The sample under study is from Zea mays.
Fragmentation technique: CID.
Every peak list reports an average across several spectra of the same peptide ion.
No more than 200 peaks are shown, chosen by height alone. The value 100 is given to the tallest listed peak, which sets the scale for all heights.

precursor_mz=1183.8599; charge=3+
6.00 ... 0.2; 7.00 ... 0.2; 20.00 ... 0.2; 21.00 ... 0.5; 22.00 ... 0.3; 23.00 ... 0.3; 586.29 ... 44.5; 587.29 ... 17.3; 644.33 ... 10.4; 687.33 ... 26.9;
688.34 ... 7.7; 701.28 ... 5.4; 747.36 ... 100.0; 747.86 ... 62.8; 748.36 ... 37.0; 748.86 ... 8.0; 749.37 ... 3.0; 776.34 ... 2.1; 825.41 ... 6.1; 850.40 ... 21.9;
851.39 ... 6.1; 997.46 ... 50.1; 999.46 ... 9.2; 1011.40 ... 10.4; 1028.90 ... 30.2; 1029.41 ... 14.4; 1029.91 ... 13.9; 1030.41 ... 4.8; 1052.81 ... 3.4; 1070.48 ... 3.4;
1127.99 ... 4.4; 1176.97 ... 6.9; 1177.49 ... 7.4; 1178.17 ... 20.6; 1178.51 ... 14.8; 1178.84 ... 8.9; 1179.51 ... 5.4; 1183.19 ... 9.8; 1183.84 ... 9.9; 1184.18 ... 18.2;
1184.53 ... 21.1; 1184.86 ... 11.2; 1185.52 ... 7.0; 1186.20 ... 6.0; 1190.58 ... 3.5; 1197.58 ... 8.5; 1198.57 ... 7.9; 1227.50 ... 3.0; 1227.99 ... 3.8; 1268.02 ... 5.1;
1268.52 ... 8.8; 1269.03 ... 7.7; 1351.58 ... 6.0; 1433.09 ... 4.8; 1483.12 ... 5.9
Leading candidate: DWPGTGSFYGNLDSGGEC[+57.0215]GVPAQTVFYTPAENR
ID confidence: 90%
Also possible: none close
Mods: carbamidomethylation on C18 | Molecular formula: C156H221N41O53S | Theoretical neutral mass: 3548.5579 Da | Intensity explained: 77% | Cleavages seen: 12 of 32 | Order not shown by the fragments: D1-S7, G10-L12, S14-C18, G19-V20, P21-Q23, T24-V25, P29-R33
Labelled peaks:
  586.29 y5
  687.33 y6 +T
  850.40 y7 +Y
  997.46 y8 +F
  1197.58 y10 +TV
  747.36 y13++ +PAQ
  825.41 y15++ +GV
  1070.48 y20++
  1127.99 y21++ +D
  1351.58 y25++
  701.28 b7
  1011.40 b9 +FY
  1178.17 prec-NH3+++
  1183.84 prec+++
  644.33 int(PAQTVF)
  587.29 y5 isotope
  688.34 y6 isotope
  747.86 y13++ isotope
  748.36 y13++ 2nd isotope
  748.86 y13++ 3rd isotope
  851.39 y7 isotope
  1178.51 prec-NH3+++ isotope
  1178.84 prec-NH3+++ 2nd isotope
  1184.18 prec+++ isotope
  1184.53 prec+++ 2nd isotope
  1184.86 prec+++ 3rd isotope
  1198.57 y10 isotope